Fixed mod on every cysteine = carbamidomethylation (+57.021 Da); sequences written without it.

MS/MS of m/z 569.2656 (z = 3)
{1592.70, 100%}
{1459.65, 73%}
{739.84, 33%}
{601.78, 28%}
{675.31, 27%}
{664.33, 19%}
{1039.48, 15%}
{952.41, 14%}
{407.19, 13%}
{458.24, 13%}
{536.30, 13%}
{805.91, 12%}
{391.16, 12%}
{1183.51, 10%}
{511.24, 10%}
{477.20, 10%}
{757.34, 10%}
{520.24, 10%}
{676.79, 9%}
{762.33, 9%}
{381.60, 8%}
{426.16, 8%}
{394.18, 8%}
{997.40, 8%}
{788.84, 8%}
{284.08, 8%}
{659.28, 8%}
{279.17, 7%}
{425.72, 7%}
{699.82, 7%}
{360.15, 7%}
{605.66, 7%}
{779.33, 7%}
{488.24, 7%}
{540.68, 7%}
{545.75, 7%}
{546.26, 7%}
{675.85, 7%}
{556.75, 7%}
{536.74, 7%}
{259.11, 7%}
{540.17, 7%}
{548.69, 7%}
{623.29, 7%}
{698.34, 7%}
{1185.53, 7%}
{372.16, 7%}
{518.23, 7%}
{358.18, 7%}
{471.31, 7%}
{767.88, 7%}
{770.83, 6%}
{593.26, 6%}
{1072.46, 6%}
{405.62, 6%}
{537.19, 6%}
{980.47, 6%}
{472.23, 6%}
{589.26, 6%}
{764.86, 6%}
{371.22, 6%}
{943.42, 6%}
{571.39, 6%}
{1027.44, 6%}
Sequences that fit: {"IDQFYDM(+15.99)IEKEMK": "99%"}
Formula: C75H116N16O25S2
Share of listed intensity explained: 45%
Cleavages seen: 6 of 12
Measured neutral mass: 1704.775 Da
Order not fixed by the main ion series: D2-Q3, D6-I8, E9-K10, E11-K13
Fragment matches: 391.16 (int. DQF), 407.19 (y_3), 488.24 (y_8-CH4SO 2+), 511.24 (y_8-H2O 2+), 518.23 (int. EKEM), 520.24 (y_8 2+), 593.26 (y_9-NH3 2+), 601.78 (y_9 2+), 664.33 (y_5), 675.31 (y_10 2+), 1039.48 (y_8), 1185.53 (y_9-NH3), 1459.65 (y_11-H2O), 1592.70 (y_12)

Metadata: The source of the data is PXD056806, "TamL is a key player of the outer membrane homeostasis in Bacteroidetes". Material from Flavobacterium johnsoniae was analysed. For digestion, trypsin was used. Spectra from timsTOF Pro.